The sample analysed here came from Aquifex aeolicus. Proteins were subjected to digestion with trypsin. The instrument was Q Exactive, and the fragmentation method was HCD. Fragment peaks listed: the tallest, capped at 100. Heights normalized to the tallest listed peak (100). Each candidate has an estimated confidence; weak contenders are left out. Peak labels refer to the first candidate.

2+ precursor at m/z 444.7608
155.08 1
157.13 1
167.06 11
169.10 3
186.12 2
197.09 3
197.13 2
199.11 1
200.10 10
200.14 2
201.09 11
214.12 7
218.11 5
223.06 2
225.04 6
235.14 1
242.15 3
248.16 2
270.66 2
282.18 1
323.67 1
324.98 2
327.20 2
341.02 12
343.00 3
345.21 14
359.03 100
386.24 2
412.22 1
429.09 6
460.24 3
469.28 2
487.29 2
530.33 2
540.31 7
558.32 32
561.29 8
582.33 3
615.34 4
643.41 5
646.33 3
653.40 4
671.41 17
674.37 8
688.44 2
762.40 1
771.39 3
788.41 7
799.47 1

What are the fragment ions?
b2-NH3 at 169.10 | b2 at 186.12 | y2-H2O at 200.10 | y2-NH3 at 201.09 | y2 at 218.11 | b5-H2O 2+ at 235.14 | b6-H2O 2+ at 270.66 | b7-H2O 2+ at 327.20 | b4 at 386.24 | b5-H2O at 469.28 | b5 at 487.29 | a6 at 530.33 | b6-H2O at 540.31 | b6 at 558.32 | a7 at 643.41 | b7-H2O at 653.40 | b7 at 671.41 | b8 at 799.47

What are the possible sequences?
KGSITAIQA
Conf.: near certain

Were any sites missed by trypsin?
Count: 1. Location: after K1.

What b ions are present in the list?
b2, b4, b5, b6, b7 and b8.

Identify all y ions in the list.
y2.